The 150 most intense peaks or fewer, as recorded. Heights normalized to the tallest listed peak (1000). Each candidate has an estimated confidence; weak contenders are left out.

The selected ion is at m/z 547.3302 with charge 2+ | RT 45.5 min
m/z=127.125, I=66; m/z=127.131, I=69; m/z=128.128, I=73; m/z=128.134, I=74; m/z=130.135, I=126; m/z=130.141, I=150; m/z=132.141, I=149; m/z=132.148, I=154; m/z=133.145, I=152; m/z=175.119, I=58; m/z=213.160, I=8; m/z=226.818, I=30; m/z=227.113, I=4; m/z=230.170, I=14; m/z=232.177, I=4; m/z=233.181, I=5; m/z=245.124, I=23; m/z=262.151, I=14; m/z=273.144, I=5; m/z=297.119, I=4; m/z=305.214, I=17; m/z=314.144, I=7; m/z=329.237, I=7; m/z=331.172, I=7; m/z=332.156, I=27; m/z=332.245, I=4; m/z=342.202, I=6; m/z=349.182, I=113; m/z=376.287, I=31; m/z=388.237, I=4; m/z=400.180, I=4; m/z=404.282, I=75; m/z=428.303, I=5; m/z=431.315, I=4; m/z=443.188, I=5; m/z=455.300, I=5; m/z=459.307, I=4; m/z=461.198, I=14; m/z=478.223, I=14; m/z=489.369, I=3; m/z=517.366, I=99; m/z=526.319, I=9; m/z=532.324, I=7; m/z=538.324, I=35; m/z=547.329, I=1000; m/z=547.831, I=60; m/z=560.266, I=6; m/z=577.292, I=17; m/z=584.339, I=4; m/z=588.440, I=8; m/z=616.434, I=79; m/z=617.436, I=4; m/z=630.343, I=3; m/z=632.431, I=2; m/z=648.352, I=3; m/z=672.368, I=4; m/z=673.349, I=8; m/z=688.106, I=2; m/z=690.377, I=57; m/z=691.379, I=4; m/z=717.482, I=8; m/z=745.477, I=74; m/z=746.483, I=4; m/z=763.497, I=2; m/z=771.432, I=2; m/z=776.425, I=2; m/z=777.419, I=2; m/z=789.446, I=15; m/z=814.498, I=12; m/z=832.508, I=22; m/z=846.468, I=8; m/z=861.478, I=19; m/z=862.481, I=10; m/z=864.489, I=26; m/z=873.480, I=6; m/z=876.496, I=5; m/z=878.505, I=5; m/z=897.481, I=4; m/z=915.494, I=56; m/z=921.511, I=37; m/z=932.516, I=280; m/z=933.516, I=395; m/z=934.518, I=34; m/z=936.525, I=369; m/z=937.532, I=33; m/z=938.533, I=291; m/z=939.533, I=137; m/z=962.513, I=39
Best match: [TMTpro]-VLVESSR - very strong
Molecular formula: C41[13C]7H85N11[15N]2O15
Mass error: -0.5 ppm
Share of listed intensity explained: 60%
From protein: Ribonuclease Y 1 (rny1, Q6MNQ3)
Neutral mass: 1092.646 Da
Residues whose order the peaks leave open: none
Fragment assignments: 127.125 tag reporter | 127.131 tag reporter | 128.128 tag reporter | 128.134 tag reporter | 130.135 tag reporter | 130.141 tag reporter | 132.141 tag reporter | 132.148 tag reporter | 133.145 tag reporter | 175.119 y1 | 245.124 y2-NH3 | 262.151 y2 | 305.214 cleaved tag | 331.172 y3-H2O | 332.156 y3-NH3 | 342.202 internal LVE | 349.182 y3 | 376.287 a1 | 404.282 b1 | 461.198 y4-NH3 | 478.223 y4 | 489.369 a2 | 517.366 b2 | 538.324 prec-H2O++ | 547.329 prec++ | 547.831 prec++ isotope | 560.266 y5-NH3 | 577.292 y5 | 588.440 a3 | 616.434 b3 | 617.436 b3 isotope | 672.368 y6-H2O | 673.349 y6-NH3 | 690.377 y6 | 691.379 y6 isotope | 717.482 a4 | 745.477 b4 | 746.483 b4 isotope | 814.498 b5-H2O | 832.508 b5

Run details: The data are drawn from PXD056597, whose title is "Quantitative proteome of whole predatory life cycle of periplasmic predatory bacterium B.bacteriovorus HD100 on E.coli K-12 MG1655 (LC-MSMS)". The analysed material came from Bdellovibrio bacteriovorus HD100. Conditions of this sample: strain: HD100 and K-12 MG1655; material: cell pellet; genotype: wild type; medium: Ca/HEPES buffer. The peptides come from proteins digested with trypsin. Instrument for these spectra: Orbitrap Fusion Lumos.